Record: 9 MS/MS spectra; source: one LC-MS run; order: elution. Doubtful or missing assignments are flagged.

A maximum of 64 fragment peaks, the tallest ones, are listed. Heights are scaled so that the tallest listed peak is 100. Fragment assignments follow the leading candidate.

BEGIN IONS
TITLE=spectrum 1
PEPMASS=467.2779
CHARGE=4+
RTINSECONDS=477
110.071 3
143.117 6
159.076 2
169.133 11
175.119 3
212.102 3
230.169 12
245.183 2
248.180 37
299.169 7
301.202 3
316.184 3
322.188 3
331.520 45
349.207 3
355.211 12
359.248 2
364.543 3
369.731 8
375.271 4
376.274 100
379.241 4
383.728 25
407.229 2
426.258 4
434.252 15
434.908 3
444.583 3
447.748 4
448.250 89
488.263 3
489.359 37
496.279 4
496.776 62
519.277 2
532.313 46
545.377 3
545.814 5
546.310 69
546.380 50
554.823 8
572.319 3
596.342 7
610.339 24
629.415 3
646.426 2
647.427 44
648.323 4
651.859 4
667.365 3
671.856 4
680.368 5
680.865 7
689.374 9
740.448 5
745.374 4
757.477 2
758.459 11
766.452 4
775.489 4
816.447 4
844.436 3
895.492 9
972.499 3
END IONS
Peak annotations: 376.274 -> y(1), 448.250 -> b(5)^2+, 546.310 -> b(7)^2+, 496.776 -> b(6)^2+, 546.380 -> y(3), 331.520 -> b(6)^3+, 647.427 -> y(4), 489.359 -> y(2), 383.728 -> b(4)^2+, 610.339 -> b(8)^2+, 230.169 -> intact tag, 758.459 -> y(5)-17, 895.492 -> b(5), 689.374 -> b(10)^2+, 299.169 -> b(5)^3+, 596.342 -> PVQTGL internal, 680.865 -> b(10)-17^2+, 680.368 -> b(10)-18^2+, 775.489 -> y(5), 379.241 -> y(5)-18^2+, 766.452 -> b(4), 651.859 -> b(9)-18^2+, 364.543 -> b(7)^3+, 110.071 -> imm(H), 488.263 -> b(6)-17^2+, 349.207 -> y(10)^4+, 629.415 -> y(4)-18, 757.477 -> y(5)-18, 245.183 -> y(2)^2+, 407.229 -> b(8)^3+, 159.076 -> TG internal, 359.248 -> y(1)-17
Call: (+229.16)-RSVH(+57.02)EPVQTGLK(+229.16) - 70%

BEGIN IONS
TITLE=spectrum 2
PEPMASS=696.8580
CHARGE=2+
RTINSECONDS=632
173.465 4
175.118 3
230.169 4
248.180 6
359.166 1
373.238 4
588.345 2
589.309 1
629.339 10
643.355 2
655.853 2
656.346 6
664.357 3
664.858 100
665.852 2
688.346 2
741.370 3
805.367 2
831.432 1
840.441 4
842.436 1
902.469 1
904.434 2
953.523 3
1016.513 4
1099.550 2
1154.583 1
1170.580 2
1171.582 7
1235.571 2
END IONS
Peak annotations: 664.858 -> prec-64^2+, 230.169 -> intact tag, 1016.513 -> y(9), 840.441 -> b(6)-64, 175.118 -> y(1), 741.370 -> b(5)-64, 953.523 -> b(7)-64, 688.346 -> prec-17^2+, 588.345 -> y(5), 805.367 -> b(5), 904.434 -> b(6), 902.469 -> y(8), 359.166 -> y(3)-17, 831.432 -> y(7)
Call: (+229.16)-M(+15.99)NANEVISNR - 90%

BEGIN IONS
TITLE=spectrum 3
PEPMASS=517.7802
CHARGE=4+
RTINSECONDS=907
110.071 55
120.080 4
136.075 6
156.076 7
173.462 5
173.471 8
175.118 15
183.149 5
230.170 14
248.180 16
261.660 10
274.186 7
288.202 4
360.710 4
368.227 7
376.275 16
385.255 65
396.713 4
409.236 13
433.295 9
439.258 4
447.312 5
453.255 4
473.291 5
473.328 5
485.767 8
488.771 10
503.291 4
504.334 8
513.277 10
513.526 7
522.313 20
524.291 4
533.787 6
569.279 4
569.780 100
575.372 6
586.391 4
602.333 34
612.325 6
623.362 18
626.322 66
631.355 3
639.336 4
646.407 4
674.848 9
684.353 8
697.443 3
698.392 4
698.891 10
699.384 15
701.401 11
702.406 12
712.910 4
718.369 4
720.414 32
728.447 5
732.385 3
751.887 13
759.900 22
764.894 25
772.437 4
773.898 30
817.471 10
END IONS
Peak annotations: 385.255 -> y(3), 110.071 -> imm(H), 602.333 -> b(4), 720.414 -> y(6), 522.313 -> y(4), 623.362 -> y(5), 175.118 -> y(1), 230.170 -> intact tag, 409.236 -> y(7)^2+, 702.406 -> y(6)-18, 701.401 -> b(5), 513.277 -> prec-18^4+, 817.471 -> y(7), 261.660 -> y(4)^2+, 684.353 -> y(12)^2+, 513.526 -> prec-17^4+, 368.227 -> y(3)-17, 473.291 -> b(3), 772.437 -> b(6), 288.202 -> y(2), 360.710 -> y(6)^2+
Call: (+229.16)-AATEVAQTDLPPTHPIR + a sodium ion in place of a proton (+21.982 Da) (site open) - 90%

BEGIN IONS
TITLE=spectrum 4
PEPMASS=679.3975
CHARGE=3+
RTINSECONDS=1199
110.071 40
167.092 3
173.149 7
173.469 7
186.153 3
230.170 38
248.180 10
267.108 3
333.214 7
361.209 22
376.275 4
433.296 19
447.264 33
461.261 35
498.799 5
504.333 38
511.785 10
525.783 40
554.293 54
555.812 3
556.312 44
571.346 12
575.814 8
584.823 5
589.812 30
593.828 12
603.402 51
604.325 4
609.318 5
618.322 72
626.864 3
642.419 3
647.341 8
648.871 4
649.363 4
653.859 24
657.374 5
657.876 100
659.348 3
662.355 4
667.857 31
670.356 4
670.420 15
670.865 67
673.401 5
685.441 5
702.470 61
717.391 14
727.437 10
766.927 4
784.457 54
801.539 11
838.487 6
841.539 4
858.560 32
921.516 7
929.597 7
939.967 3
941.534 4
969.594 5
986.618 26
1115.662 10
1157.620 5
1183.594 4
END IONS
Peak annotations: no ion series assigned
Call: none found

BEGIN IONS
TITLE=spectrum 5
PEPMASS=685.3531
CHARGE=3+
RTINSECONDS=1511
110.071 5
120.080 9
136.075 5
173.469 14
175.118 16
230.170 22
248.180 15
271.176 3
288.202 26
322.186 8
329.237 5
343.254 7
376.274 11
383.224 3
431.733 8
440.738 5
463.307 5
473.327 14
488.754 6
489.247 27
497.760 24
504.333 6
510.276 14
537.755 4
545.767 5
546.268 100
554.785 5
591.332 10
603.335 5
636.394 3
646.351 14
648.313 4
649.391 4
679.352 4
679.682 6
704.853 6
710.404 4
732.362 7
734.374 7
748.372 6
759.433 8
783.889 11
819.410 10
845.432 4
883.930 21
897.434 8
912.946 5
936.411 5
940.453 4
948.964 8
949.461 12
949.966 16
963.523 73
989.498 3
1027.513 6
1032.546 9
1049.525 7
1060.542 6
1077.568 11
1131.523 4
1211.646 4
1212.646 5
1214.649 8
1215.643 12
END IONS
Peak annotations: 546.268 -> b(7)^2+, 963.523 -> y(9), 489.247 -> b(6)^2+, 288.202 -> y(2), 230.170 -> intact tag, 883.930 -> b(14)^2+, 175.118 -> y(1), 646.351 -> y(6), 783.889 -> b(12)^2+, 1077.568 -> y(10), 819.410 -> b(13)^2+, 591.332 -> b(3), 120.080 -> imm(F), 759.433 -> y(7), 431.733 -> b(5)^2+, 732.362 -> y(13)^2+, 1060.542 -> y(10)-17, 679.682 -> prec-17^3+, 748.372 -> b(11)^2+, 704.853 -> b(10)^2+, 329.237 -> b(1), 537.755 -> b(7)-17^2+, 679.352 -> prec-18^3+, 648.313 -> b(9)^2+, 845.432 -> b(5)-17, 1131.523 -> b(8)-17, 271.176 -> y(2)-17
Call: (+229.16)-VFDRDN(+0.98)NGFISAAELR - 55%; alternatively (+229.16)-VFDRDNN(+0.98)GFISAAELR - 40%

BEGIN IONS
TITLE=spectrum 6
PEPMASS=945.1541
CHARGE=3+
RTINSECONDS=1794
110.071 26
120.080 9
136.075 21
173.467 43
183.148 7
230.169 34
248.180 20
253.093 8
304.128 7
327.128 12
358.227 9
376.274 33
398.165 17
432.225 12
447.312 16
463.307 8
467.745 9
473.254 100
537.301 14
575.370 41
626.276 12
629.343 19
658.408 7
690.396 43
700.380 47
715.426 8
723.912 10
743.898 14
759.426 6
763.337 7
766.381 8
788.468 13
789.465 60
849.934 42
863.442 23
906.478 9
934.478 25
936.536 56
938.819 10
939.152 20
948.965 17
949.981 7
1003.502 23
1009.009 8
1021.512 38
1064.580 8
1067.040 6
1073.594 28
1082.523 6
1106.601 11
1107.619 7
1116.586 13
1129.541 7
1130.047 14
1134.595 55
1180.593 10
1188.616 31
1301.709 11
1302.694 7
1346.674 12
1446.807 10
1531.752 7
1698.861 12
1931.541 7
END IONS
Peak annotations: 473.254 -> b(3), 789.465 -> y(5), 936.536 -> y(6), 1134.595 -> b(10), 700.380 -> b(6), 690.396 -> y(4), 849.934 -> y(13)^2+, 575.370 -> y(3), 1021.512 -> b(9), 230.169 -> intact tag, 376.274 -> y(1), 1188.616 -> y(8), 1073.594 -> y(7), 110.071 -> imm(H), 934.478 -> b(8), 863.442 -> b(7), 1003.502 -> b(9)-18, 136.075 -> imm(Y), 939.152 -> prec-17^3+, 629.343 -> b(5), 398.165 -> PDNA internal, 948.965 -> b(17)^2+, 447.312 -> y(2), 537.301 -> y(7)^2+, 743.898 -> y(11)^2+, 1130.047 -> b(20)^2+ M+1, 1116.586 -> b(10)-18, 327.128 -> PDN internal, 626.276 -> PDNAID internal, 1346.674 -> b(12), 1698.861 -> y(13), 1106.601 -> a(10), 1301.709 -> y(9), 938.819 -> prec-18^3+, 906.478 -> y(14)^2+, 120.080 -> imm(F), 358.227 -> b(2), 253.093 -> DH internal, 1129.541 -> b(20)^2+, 1531.752 -> b(14), 1067.040 -> y(17)^2+
Call: (+229.16)-GAN(+0.98)GVAYASLPDNAIDHFVDQAK(+229.16) at M+1 - 90%

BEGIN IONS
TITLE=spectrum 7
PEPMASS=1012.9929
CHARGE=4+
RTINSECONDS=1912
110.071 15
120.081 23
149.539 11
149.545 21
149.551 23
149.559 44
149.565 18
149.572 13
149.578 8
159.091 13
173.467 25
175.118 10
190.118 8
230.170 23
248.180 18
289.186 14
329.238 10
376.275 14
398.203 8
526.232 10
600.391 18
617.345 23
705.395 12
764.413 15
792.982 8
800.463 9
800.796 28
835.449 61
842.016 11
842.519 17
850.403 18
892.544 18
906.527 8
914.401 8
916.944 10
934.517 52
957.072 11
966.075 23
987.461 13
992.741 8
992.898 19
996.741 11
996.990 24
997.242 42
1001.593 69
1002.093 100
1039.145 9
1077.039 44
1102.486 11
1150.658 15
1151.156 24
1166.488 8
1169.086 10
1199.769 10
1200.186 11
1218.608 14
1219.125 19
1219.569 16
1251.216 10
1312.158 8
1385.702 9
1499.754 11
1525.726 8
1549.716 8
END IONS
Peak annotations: 835.449 -> b(6), 934.517 -> b(7), 1077.039 -> b(15)^2+, 997.242 -> prec-64^4+ M+2, 996.990 -> prec-64^4+ M+1, 120.081 -> imm(F), 230.170 -> intact tag, 617.345 -> b(4), 850.403 -> y(7)-64, 764.413 -> b(5), 110.071 -> imm(H), 1218.608 -> b(18)^2+, 987.461 -> y(8)-64, 159.091 -> imm(W), 1102.486 -> y(9)-64, 996.741 -> prec-64^4+, 175.118 -> y(1), 526.232 -> y(8)^2+, 329.238 -> b(1), 1169.086 -> b(17)^2+, 906.527 -> a(7), 914.401 -> y(7), 1166.488 -> y(9)
Call: (+229.16)-VSNSFAVPFEEDEK(+229.16)DPSVWFLDHNYVESM(+15.99)R at M+1 - 90%

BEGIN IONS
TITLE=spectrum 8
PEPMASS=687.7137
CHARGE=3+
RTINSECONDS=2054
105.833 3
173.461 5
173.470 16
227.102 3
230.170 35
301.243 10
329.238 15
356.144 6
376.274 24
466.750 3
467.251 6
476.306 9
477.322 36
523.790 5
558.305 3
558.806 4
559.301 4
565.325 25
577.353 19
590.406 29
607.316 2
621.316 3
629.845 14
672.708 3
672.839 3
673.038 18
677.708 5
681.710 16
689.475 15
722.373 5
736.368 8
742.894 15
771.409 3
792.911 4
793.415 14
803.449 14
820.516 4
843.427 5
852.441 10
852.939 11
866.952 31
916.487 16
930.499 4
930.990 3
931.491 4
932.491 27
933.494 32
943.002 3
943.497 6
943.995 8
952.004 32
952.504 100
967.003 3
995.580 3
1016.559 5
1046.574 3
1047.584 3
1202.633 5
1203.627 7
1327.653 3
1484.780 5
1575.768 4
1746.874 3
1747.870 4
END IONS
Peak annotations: no ion series assigned
Call: no reliable match

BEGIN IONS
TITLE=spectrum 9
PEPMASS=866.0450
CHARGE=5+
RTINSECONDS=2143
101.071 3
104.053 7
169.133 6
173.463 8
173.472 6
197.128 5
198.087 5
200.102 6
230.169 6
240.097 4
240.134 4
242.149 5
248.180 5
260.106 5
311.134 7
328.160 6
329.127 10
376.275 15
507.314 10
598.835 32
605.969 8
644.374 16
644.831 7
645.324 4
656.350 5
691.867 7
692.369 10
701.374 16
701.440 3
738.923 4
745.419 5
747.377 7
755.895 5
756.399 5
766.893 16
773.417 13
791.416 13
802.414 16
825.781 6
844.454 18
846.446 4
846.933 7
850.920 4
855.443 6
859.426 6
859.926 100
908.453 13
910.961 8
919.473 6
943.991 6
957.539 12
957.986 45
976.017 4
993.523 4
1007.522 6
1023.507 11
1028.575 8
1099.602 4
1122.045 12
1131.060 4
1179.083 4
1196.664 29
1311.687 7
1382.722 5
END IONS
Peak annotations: 859.926 -> b(13)^2+, 957.986 -> b(15)^2+, 598.835 -> y(9)^2+, 1196.664 -> y(9), 844.454 -> y(5), 766.893 -> b(11)^2+, 802.414 -> b(12)^2+, 644.374 -> y(3), 701.374 -> b(10)^2+, 376.275 -> y(1), 773.417 -> y(4), 908.453 -> b(14)^2+, 791.416 -> y(13)^2+, 957.539 -> y(6), 1122.045 -> b(18)-18^2+, 1023.507 -> b(16)^2+, 507.314 -> y(2), 692.369 -> b(10)-18^2+, 1028.575 -> y(7), 910.961 -> y(15)-17^2+, 691.867 -> y(11)^2+, 747.377 -> y(12)-17^2+, 846.933 -> y(14)-17^2+, 644.831 -> b(9)^2+, 104.053 -> imm(M), 1311.687 -> y(10), 230.169 -> intact tag, 200.102 -> QA internal, 328.160 -> QQA internal, 855.443 -> y(14)^2+, 169.133 -> PV-28 internal, 919.473 -> y(15)^2+, 1382.722 -> y(11), 756.399 -> y(12)^2+ M+1, 656.350 -> y(10)^2+, 755.895 -> y(12)^2+, 242.149 -> LQ internal, 197.128 -> PV internal, 745.419 -> b(4), 260.106 -> MQ internal, 976.017 -> y(16)^2+, 846.446 -> y(14)-18^2+, 240.134 -> PAA internal, 1131.060 -> b(18)^2+, 1179.083 -> b(19)-17^2+, 1099.602 -> y(8), 850.920 -> b(13)-18^2+, 101.071 -> imm(Q)
Call: (+229.16)-LMRDPDIMSIMADPVMQSILQQAQADPAALAEHMK(+229.16) at M+2 - 98%

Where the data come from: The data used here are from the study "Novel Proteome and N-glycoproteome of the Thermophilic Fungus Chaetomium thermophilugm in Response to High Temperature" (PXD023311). The sample was prepared from Thermochaetoides thermophila. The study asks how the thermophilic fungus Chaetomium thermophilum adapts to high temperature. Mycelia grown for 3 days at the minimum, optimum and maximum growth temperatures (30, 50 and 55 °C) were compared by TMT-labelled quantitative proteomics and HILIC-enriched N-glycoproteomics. Proteolysis was carried out with trypsin. These are HCD spectra acquired on Q Exactive Plus.